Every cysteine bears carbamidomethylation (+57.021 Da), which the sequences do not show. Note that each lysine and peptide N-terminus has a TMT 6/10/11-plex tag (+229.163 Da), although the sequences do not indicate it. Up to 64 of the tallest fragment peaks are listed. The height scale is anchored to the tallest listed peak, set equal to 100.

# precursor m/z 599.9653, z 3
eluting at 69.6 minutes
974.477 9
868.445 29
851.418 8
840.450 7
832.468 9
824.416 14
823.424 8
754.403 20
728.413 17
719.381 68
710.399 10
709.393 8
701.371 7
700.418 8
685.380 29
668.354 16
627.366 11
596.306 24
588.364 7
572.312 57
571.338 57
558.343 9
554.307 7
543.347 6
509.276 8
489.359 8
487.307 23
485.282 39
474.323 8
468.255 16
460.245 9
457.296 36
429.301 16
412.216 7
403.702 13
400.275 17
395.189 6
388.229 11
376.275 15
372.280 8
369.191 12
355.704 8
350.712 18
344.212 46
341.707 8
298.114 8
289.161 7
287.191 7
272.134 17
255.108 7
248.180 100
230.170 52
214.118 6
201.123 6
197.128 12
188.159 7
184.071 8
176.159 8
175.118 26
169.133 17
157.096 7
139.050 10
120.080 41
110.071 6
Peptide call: NLNNS(ph)NLFSPVNR
Confidence: 99%
Mods: phosphorylation on S5 | Molecular formula: C71[13C]4H122N22[15N]O26P | Monoisotopic mass: 1796.8774 Da | Intensity explained: 57% | Observed mass: 1796.874 Da
Peaks accounted for: 120.080 [F immonium], 169.133 [PV-CO internal], 175.118 [y1], 197.128 [PV internal], 214.118 [VN internal], 230.170 [whole tag], 272.134 [y2-NH3], 289.161 [y2], 344.212 [b1], 388.229 [y3], 429.301 [a2], 457.296 [b2], 468.255 [y4-NH3], 485.282 [y4], 543.347 [a3], 554.307 [b3-NH3], 571.338 [b3], 572.312 [y5], 668.354 [b4-NH3], 685.380 [b4], 701.371 [y6-H2O], 719.381 [y6], 754.403 [b5-H3PO4], 832.468 [y7], 868.445 [b6-H3PO4]

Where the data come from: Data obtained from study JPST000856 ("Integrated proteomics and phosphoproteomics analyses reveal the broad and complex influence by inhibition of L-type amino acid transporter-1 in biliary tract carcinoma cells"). The sample was taken from Homo sapiens. Sample conditions: strain: KKU-213; material: biliary tract cancer cells; extract: IMAC phosphopeptide enrichment. The enzyme used for digestion was trypsin. Acquired on Q Exactive.